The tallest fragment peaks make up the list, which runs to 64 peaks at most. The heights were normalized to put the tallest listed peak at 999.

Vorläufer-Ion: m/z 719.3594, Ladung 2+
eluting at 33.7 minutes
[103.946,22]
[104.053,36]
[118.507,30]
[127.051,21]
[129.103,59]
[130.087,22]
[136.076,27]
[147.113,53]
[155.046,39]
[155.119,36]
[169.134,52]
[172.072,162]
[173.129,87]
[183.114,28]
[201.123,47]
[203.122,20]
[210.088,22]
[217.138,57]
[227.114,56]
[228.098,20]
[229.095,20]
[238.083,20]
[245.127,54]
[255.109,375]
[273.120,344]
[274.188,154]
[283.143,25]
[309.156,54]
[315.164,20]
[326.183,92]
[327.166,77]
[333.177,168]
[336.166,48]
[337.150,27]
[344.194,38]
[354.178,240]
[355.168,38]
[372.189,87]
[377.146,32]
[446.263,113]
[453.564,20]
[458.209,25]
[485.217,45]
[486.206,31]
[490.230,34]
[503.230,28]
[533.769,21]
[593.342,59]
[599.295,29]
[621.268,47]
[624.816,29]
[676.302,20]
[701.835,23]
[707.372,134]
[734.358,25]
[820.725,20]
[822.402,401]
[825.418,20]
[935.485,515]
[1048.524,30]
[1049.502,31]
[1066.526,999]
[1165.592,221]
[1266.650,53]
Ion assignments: 147.113 is y1 | 333.177 is y3 | 446.263 is y4 | 707.372 is y6 | 822.402 is y7 | 935.485 is y8 | 1066.526 is y9 | 533.769 is y9++ | 1165.592 is y10 | 1266.650 is y11 | 172.072 is b2 | 273.120 is b3 | 372.189 is b4 | 503.230 is b5 | 129.103 is y1-H2O | 130.087 is y1-NH3 | 315.164 is y3-H2O | 1048.524 is y9-H2O | 1049.502 is y9-NH3 | 624.816 is y11-H2O++ | 155.046 is b2-NH3 | 255.109 is b3-H2O | 354.178 is b4-H2O | 485.217 is b5-H2O | 486.206 is b5-NH3 | 245.127 is a3 | 344.194 is a4 | 173.129 is int(TV-CO) | 183.114 is int(TV-H2O) | 201.123 is int(TV) | 377.146 is int(DNF) | 490.230 is int(IDNF) | 104.053 is imm(M)
Ranking:
1. GNTVMIDNFLGEK (near certain, 99%)
Calculated mass: 1436.6970 Da
Share of listed intensity explained: 79%
Source protein: Large ribosomal subunit protein uL6 (rpl6, Q6LXD7)
Protein's organism: Methanococcus maripaludis
Order taken from the database: G1-N2, N8-F9, G11-E12

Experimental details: Organisms in this study: Nitratidesulfovibrio vulgaris str. Hildenborough and Methanococcus maripaludis S2. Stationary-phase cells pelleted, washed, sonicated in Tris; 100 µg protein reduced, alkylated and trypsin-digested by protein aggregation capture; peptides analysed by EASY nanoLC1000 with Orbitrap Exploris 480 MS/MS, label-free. The digestion used trypsin. How were the spectra acquired? On Orbitrap Exploris 480, using HCD.